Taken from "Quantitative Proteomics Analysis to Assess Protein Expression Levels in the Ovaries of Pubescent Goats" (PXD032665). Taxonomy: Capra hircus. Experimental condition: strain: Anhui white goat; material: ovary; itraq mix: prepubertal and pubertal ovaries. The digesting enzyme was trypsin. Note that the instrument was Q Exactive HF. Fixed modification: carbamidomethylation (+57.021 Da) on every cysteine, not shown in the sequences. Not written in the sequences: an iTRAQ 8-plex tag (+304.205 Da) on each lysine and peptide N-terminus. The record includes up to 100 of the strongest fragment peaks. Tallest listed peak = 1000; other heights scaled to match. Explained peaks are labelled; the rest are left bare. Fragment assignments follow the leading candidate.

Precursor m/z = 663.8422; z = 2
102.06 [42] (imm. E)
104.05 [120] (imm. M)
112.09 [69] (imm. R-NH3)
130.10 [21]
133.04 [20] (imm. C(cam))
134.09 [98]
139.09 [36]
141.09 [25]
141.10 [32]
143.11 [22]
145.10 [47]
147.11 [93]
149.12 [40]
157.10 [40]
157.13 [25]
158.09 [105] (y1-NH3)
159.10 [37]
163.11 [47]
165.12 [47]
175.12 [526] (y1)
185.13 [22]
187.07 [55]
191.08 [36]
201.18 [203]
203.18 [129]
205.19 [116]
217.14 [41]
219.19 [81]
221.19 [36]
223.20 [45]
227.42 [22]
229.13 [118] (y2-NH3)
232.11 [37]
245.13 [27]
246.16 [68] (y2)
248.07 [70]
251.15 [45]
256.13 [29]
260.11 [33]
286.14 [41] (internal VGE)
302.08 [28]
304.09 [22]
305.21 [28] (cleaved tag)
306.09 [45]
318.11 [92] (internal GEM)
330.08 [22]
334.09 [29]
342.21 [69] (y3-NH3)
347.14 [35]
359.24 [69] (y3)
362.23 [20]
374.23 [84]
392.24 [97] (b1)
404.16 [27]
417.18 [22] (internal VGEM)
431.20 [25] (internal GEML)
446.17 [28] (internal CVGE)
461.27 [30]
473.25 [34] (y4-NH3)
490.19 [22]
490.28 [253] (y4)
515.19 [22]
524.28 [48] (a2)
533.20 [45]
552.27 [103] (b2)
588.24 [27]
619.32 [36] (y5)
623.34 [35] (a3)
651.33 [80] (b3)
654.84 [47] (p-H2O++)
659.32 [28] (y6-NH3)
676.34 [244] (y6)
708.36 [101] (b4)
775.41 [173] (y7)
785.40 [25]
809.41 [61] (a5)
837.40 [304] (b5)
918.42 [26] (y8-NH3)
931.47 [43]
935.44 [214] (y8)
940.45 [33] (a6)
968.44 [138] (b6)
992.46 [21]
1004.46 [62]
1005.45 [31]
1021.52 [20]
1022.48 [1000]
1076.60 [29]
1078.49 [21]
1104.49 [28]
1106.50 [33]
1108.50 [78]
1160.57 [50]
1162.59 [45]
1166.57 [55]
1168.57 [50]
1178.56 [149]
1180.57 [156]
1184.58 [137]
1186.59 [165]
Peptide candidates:
#1 SCVGEMLAR, firm
Calculated mass: 1325.6738 Da
Precursor error: -3.0 ppm
Bond coverage: 8 of 8
Order not shown by the fragments: none